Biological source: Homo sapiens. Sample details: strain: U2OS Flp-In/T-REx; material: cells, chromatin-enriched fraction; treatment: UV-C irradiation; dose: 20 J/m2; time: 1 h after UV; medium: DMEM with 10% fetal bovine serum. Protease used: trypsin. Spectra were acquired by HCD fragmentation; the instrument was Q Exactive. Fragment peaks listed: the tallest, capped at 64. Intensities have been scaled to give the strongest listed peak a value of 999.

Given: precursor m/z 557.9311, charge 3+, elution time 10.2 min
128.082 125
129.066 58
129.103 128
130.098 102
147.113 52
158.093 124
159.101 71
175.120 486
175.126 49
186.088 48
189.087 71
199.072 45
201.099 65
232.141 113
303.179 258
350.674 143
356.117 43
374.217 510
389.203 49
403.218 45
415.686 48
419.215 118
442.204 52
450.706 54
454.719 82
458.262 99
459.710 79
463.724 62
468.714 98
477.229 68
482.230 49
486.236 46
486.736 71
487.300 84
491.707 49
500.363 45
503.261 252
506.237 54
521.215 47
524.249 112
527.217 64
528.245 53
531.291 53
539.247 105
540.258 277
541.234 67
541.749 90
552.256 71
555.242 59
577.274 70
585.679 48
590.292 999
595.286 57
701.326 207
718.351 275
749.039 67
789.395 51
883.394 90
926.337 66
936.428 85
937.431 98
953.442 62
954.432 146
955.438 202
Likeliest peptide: EKEHASGSGAQSEAAGR
Confidence: 99%
PTMs: none | Chemical formula: C65H106N24O28 | Theoretical neutral mass: 1670.7608 Da | Cleavages seen: 10 of 16 | Organism: Homo sapiens
Matched peaks:
128.082 125 ?
129.066 58 int. GA
129.103 128 ?
130.098 102 ?
147.113 52 ?
158.093 124 y1-NH3
159.101 71 ?
175.120 486 y1
175.126 49 ?
186.088 48 ?
189.087 71 ?
199.072 45 ?
201.099 65 ?
232.141 113 y2
303.179 258 y3
350.674 143 y7-H2O²⁺
356.117 43 ?
374.217 510 y4
389.203 49 ?
403.218 45 ?
415.686 48 ?
419.215 118 ?
442.204 52 b9²⁺
450.706 54 ?
454.719 82 ?
458.262 99 ?
459.710 79 ?
463.724 62 ?
468.714 98 b10-H2O²⁺
477.229 68 ?
482.230 49 ?
486.236 46 y5-NH3
486.736 71 ?
487.300 84 ?
491.707 49 ?
500.363 45 ?
503.261 252 y5
506.237 54 b4-H2O
521.215 47 ?
524.249 112 b4
527.217 64 ?
528.245 53 ?
531.291 53 ?
539.247 105 y12²⁺
540.258 277 ?
541.234 67 ?
541.749 90 b11²⁺
552.256 71 p-NH3³⁺
555.242 59 ?
577.274 70 b5-H2O
585.679 48 ?
590.292 999 y6
595.286 57 b5
701.326 207 y7-NH3
718.351 275 y7
749.039 67 ?
789.395 51 y8
883.394 90 b9
926.337 66 ?
936.428 85 b10-H2O
937.431 98 b10-H2O iso1
953.442 62 ?
954.432 146 b10
955.438 202 ?